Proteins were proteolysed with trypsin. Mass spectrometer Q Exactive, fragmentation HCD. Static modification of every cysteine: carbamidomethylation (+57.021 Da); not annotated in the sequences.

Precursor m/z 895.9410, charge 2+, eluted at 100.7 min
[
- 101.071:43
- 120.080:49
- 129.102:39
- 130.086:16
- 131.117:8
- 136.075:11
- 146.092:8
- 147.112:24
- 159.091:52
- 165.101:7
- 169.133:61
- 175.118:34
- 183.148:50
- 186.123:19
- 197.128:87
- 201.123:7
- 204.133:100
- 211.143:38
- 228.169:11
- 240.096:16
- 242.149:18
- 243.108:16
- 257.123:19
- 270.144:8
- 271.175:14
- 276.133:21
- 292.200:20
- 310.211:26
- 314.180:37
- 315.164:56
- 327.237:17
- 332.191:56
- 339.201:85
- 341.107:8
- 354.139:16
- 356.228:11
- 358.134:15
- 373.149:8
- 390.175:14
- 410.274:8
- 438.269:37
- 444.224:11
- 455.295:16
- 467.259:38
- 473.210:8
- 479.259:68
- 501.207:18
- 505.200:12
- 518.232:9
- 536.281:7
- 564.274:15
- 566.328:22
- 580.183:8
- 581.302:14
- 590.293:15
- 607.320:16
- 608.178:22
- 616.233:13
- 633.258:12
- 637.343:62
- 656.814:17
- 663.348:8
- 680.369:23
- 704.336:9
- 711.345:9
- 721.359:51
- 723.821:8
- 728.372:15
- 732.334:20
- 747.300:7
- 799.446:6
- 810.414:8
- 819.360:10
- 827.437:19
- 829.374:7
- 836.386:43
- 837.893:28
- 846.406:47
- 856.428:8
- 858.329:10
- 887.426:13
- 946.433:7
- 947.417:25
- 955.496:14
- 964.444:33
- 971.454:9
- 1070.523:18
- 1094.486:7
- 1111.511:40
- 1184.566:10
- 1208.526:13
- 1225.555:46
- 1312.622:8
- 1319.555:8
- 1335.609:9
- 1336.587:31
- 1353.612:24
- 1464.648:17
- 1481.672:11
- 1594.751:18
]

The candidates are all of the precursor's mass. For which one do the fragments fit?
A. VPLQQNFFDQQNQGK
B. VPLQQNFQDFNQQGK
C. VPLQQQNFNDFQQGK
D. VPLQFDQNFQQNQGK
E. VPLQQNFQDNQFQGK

Choice E (VPLQQNFQDNQFQGK).

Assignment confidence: 0.99
Assigned peaks:
147.112 → y1
204.133 → y2
332.191 → y3
479.259 → y4
607.320 → y5
721.359 → y6
836.386 → y7
964.444 → y8
1111.511 → y9
1225.555 → y10
1353.612 → y11
1481.672 → y12
1594.751 → y13
846.406 → y14^2+
197.128 → b2
310.211 → b3
438.269 → b4
566.328 → b5
680.369 → b6
827.437 → b7
955.496 → b8
1070.523 → b9
1184.566 → b10
1312.622 → b11
129.102 → y1-H2O
130.086 → y1-NH3
186.123 → y2-H2O
314.180 → y3-H2O
315.164 → y3-NH3
590.293 → y5-NH3
704.336 → y6-NH3
819.360 → y7-NH3
946.433 → y8-H2O
947.417 → y8-NH3
1094.486 → y9-NH3
1208.526 → y10-NH3
1335.609 → y11-H2O
1336.587 → y11-NH3
1464.648 → y12-NH3
732.334 → y12-H2O^2+
837.893 → y14-NH3^2+
292.200 → b3-H2O
663.348 → b6-NH3
810.414 → b7-NH3
169.133 → a2
410.274 → a4
799.446 → a7
887.426 → precursor-NH3^2+
183.148 → int PL-CO
211.143 → int PL
242.149 → int LQ
243.108 → int QN
257.123 → int QQ
276.133 → int FQ
339.201 → int PLQ
358.134 → int QDN
390.175 → int QNF
467.259 → int PLQQ
505.200 → int NFQD
518.232 → int QQNF
581.302 → int PLQQN
728.372 → int PLQQNF
101.071 → immonium Q
120.080 → immonium F